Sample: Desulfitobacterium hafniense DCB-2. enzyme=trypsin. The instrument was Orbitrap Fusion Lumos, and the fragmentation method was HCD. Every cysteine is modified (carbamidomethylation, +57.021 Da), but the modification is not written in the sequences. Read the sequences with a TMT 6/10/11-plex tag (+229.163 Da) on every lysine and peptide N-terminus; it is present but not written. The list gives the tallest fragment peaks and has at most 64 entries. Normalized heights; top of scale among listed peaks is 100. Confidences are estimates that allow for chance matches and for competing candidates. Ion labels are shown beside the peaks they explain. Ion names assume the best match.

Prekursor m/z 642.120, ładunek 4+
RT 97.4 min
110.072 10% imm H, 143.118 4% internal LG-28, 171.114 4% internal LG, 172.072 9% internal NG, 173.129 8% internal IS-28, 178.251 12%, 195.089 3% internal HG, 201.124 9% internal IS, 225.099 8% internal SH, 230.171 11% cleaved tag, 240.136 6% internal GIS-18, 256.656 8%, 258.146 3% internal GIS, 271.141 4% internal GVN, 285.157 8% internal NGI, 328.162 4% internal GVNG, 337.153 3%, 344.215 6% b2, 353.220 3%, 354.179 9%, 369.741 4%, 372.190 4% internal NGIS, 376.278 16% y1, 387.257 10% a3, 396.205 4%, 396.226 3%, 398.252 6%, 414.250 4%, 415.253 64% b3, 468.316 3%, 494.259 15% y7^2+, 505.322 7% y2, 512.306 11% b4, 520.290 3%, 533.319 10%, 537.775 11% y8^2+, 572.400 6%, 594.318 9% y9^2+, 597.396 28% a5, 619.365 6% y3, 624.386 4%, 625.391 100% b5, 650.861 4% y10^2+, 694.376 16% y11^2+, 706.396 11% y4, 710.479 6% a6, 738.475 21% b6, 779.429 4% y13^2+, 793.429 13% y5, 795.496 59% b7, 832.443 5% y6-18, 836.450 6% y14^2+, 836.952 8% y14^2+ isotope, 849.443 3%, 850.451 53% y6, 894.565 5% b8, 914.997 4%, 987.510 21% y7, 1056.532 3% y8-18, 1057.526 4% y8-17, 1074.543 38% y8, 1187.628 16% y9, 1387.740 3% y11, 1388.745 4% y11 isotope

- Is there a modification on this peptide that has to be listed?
  Modifications to report: none.

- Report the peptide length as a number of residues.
  The peptide is 22 residues long.

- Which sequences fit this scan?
  GGAPLLGVNGISIISHGSSNEK (confident, 99%)

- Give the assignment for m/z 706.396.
  Ion y4 is the peak at m/z 706.396: the last 4 residues (SNEK), charge 1+.

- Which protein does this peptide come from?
  Phosphate acyltransferase (plsX, B8FRS7), residues 280 to 301.

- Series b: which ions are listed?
  b2, b3, b4, b5, b6, b7 and b8.

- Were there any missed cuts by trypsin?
  No.